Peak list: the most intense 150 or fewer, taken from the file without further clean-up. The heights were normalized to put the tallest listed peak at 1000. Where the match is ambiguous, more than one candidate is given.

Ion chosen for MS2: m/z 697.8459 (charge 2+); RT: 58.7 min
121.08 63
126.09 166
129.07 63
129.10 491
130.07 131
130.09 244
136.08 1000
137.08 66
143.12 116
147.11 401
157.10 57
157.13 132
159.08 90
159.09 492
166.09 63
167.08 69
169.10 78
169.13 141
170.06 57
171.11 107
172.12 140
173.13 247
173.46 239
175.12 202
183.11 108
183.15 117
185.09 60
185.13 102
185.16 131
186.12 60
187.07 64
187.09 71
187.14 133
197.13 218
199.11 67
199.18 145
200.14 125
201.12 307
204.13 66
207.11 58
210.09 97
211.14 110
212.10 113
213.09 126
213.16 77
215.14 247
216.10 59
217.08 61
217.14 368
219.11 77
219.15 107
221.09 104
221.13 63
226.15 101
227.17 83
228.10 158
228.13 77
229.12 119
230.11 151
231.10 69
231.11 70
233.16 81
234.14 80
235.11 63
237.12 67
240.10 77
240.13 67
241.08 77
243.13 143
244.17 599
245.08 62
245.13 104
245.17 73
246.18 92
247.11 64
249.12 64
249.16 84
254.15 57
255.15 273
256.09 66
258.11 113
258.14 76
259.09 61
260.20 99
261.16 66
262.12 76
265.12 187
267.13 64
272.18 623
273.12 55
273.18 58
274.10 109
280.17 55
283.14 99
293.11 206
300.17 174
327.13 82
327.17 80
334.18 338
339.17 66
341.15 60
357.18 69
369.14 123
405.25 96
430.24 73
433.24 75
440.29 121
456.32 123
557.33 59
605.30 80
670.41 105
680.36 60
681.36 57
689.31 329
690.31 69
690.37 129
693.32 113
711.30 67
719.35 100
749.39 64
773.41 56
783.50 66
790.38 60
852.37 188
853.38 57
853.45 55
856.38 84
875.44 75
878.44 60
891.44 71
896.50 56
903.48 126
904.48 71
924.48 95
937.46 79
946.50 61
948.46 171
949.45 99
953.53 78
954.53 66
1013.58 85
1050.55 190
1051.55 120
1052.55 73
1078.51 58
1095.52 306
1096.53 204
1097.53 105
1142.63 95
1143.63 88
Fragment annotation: 129.10: y_1-H2O, 130.09: y_1-NH3, 147.11: y_1, 159.09: immonium W, 234.14: y_2, 272.18: a_2, 273.18: a_2 iso1, 300.17: b_2, 605.30: b_5, 719.35: y_6, 790.38: b_7, 891.44: y_8, 948.46: y_9, 949.45: y_9 iso1, 1095.52: y_10, 1096.53: y_10 iso1, 1097.53: y_10 iso2
Candidate peptides:
  WLFGTANGWQSK (99%)
PTMs: none
Elemental formula: C66H91N17O17
Theoretical neutral mass: 1393.6779 Da
Intensity explained: 20%
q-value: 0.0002
Order not fixed by the main ion series: W1-L2, G8-Q10

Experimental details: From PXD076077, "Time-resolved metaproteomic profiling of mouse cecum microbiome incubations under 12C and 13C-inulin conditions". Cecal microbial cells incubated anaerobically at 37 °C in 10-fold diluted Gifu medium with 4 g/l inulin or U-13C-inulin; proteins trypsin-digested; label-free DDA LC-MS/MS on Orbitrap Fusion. Proteins were subjected to digestion with trypsin. Setup: Orbitrap Fusion, HCD.